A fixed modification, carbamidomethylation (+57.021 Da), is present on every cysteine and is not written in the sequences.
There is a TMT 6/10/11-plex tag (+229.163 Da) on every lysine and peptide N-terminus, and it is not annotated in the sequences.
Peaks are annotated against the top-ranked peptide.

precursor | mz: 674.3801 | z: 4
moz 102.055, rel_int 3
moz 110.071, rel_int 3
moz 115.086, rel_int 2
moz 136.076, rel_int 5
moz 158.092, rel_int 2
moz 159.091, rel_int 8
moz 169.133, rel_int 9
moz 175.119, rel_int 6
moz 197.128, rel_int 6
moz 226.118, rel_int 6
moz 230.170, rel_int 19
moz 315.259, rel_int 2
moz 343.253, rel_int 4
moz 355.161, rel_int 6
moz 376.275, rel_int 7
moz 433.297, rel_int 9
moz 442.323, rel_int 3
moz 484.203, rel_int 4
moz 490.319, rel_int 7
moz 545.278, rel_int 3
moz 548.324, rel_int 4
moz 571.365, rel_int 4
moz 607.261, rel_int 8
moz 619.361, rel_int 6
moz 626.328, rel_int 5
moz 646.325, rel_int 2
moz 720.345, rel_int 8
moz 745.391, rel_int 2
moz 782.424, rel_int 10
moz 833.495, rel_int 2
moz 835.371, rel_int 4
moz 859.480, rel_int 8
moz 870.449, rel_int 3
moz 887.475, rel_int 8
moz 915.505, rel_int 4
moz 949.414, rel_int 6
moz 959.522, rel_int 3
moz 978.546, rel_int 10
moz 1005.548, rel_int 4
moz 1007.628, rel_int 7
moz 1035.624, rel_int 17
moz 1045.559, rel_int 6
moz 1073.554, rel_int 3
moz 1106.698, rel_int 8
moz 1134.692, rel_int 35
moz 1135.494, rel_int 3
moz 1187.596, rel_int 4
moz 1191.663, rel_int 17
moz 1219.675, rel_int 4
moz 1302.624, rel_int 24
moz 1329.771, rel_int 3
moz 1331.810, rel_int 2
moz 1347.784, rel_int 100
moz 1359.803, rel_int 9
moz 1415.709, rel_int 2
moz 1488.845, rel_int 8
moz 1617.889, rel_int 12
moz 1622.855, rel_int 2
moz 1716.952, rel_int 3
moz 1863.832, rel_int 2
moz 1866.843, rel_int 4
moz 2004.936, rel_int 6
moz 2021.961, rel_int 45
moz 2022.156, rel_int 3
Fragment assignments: [(102.055, "immonium E"), (136.076, "immonium Y"), (230.170, "whole tag"), (355.161, "internal-PQE"), (376.275, "y1"), (484.203, "internal-PQEE"), (490.319, "y2"), (619.361, "y3"), (782.424, "y4"), (978.546, "y6"), (1007.628, "a5"), (1035.624, "b5"), (1106.698, "a6"), (1134.692, "b6"), (1331.810, "a8"), (1359.803, "b8"), (1488.845, "b9"), (1617.889, "b10"), (1716.952, "b11")]
Top candidate: VKEGYVPQEEVPVYENK
Probability: 0.99
Chemical formula: C115[13C]12H199N24[15N]3O36
Calculated monoisotopic mass: 2693.4885 Da
Mass error: +1.0 ppm
Matched intensity: 33%
Cleavages seen: 10 of 16
Species: Homo sapiens
Observed mass: 2693.491 Da

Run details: Material from Homo sapiens was analysed. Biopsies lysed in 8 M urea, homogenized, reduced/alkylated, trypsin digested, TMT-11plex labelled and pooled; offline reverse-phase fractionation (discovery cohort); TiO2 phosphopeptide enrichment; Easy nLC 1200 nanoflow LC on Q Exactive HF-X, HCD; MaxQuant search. Sample conditions: material: esophageal biopsy; multiplexed: Barrett's esophagus, paired adjacent normal and non-Barrett's control biopsies. Enzyme: trypsin. Measurements were performed with Q Exactive HF-X as the instrument. These are deconvoluted peaks, so an ion of higher charge, the precursor included, can appear at its 1+ m/z.